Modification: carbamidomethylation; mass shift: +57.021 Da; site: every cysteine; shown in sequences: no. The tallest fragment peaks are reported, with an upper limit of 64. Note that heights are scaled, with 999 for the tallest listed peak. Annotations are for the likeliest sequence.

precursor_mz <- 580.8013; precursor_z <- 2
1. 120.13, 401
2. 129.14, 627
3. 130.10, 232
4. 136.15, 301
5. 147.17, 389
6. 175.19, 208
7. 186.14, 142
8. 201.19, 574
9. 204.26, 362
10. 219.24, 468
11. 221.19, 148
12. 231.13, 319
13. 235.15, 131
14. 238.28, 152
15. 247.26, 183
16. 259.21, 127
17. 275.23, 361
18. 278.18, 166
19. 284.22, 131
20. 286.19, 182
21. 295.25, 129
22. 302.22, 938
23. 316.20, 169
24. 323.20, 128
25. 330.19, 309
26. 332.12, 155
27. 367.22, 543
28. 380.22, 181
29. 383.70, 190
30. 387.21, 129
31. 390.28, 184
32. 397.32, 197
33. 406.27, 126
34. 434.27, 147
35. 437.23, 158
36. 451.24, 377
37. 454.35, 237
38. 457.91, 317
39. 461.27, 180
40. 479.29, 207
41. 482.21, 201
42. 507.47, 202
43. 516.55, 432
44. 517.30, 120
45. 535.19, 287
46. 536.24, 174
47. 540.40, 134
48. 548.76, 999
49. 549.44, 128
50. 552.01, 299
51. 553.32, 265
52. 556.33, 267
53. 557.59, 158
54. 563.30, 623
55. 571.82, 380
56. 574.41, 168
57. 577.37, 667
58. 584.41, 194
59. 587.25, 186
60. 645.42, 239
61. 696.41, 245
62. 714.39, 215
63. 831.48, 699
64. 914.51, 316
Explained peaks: y1-H2O (129.14), y1 (147.17), a3 (302.22), b3 (330.19), b4 (387.21), parent-H2O++ (571.82), y8 (831.48)
ID: VDDGQMGVVLK
Posterior probability: 90%
Other candidates: -
Chemical formula: C49H85N13O17S
Theoretical neutral mass: 1159.5907 Da
Mass error: -2.3 ppm
Explained intensity: 19%
Backbone bonds with an ion: 3 of 10
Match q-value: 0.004
Precursor neutral mass: 1159.588 Da
Stretches of unproven order: V1-D3, Q5-L10

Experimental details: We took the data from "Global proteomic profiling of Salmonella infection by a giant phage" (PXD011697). The sample analysed here came from Salmonella phage SPN3US. Digest: trypsin. Spectra were acquired on Orbitrap Fusion Lumos. Low-resolution MS/MS; allow 0.5 m/z on fragment masses.